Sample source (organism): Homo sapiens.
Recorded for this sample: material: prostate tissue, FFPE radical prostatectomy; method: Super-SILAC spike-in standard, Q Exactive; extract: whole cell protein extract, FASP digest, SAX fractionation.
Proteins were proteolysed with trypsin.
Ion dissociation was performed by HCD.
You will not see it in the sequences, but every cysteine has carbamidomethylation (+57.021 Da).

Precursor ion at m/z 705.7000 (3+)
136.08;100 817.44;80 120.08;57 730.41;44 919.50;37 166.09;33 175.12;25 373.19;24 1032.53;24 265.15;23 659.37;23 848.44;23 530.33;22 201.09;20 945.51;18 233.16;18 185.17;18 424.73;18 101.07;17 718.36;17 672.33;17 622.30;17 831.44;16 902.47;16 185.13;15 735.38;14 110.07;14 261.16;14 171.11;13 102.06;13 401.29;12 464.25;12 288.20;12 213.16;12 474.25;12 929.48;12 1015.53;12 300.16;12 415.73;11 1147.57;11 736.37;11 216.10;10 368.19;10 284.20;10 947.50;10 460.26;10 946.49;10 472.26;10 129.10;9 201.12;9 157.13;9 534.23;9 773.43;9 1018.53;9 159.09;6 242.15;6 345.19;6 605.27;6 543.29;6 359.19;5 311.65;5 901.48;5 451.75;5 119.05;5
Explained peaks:
  175.12 y1 +R
  288.20 y2 +L
  401.29 y3 +L
  530.33 y4 +E
  659.37 y5 +E
  730.41 y6 +A
  817.44 y7 +S
  945.51 y8 +Q
  1032.53 y9 +S
  622.30 b6
  311.65 b6^2
  735.38 b7 +I
  368.19 b7^2
  919.50 b9 +LA
  460.26 b9^2
  464.25 y8-H2O^2
  773.43 y14-H2O^2
  534.23 b5-NH3
  605.27 b6-NH3
  718.36 b7-NH3
  359.19 b7-H2O^2
  831.44 b8-NH3
  415.73 b8-H2O^2
  901.48 b9-H2O
  902.47 b9-NH3
  451.75 b9-NH3^2
  101.07 a1
  216.10 a2
  157.13 int. AI-CO
  171.11 int. AV
  185.13 int. AI
  201.09 int. AE
  102.06 imm E
  110.07 imm H
  136.08 imm Y
First choice: QDAVHAILAYSQSAEELLR via the M+1 peak
Chance of being right: 0.90
Other possibilities: nothing close
Modified residues: none
Matched intensity: 62%
Cleavages seen: 12 of 18